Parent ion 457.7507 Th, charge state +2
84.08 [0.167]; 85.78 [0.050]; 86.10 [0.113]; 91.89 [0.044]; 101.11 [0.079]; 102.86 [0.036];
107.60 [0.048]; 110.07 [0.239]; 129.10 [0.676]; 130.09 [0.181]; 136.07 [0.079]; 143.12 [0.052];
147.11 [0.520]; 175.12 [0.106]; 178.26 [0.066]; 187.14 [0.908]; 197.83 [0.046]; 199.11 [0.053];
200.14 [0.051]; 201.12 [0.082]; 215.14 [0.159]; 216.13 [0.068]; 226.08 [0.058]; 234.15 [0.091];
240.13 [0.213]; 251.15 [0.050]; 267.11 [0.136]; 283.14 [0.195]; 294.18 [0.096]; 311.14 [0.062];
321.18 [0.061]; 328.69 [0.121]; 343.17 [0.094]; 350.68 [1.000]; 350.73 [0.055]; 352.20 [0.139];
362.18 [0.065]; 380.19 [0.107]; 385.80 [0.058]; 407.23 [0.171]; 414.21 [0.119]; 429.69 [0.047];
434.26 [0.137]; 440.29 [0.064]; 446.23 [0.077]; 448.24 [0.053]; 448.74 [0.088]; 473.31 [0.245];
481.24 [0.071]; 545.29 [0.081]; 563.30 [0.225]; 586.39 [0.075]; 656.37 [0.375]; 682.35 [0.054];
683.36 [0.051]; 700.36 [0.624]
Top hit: TLHELSSK (prob. 99%)
Modifications: none | Elemental formula: C39H67N11O14 | Calculated monoisotopic mass: 913.4869 Da | Mass error: -0.1 ppm | Bonds covered: 7 of 7 | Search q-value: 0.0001
Assigned peaks:
84.08 [0.167] Imm-K-NH3; 85.78 [0.050] unknown; 86.10 [0.113] Imm-L/I; 91.89 [0.044] unknown; 101.11 [0.079] Imm-K; 102.86 [0.036] unknown;
107.60 [0.048] unknown; 110.07 [0.239] Imm-H; 129.10 [0.676] y1-H2O; 130.09 [0.181] y1-NH3; 136.07 [0.079] unknown; 143.12 [0.052] unknown;
147.11 [0.520] y1; 175.12 [0.106] unknown; 178.26 [0.066] unknown; 187.14 [0.908] a2; 197.83 [0.046] unknown; 199.11 [0.053] unknown;
200.14 [0.051] unknown; 201.12 [0.082] int(LS); 215.14 [0.159] b2; 216.13 [0.068] y2-H2O; 226.08 [0.058] unknown; 234.15 [0.091] y2;
240.13 [0.213] unknown; 251.15 [0.050] int(LH); 267.11 [0.136] int(HE); 283.14 [0.195] unknown; 294.18 [0.096] unknown; 311.14 [0.062] unknown;
321.18 [0.061] y3; 328.69 [0.121] unknown; 343.17 [0.094] unknown; 350.68 [1.000] y6(2+); 350.73 [0.055] unknown; 352.20 [0.139] b3;
362.18 [0.065] int(LHE-H2O); 380.19 [0.107] int(LHE); 385.80 [0.058] unknown; 407.23 [0.171] y7(2+); 414.21 [0.119] unknown; 429.69 [0.047] unknown;
434.26 [0.137] y4; 440.29 [0.064] unknown; 446.23 [0.077] unknown; 448.24 [0.053] unknown; 448.74 [0.088] p-H2O(2+); 473.31 [0.245] unknown;
481.24 [0.071] b4; 545.29 [0.081] y5-H2O; 563.30 [0.225] y5; 586.39 [0.075] unknown; 656.37 [0.375] unknown; 682.35 [0.054] y6-H2O;
683.36 [0.051] unknown; 700.36 [0.624] y6

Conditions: Sample conditions: organism: Saccharomyces cerevisiae. Enzymatic digestion was performed using trypsin. Dissociation method: HCD.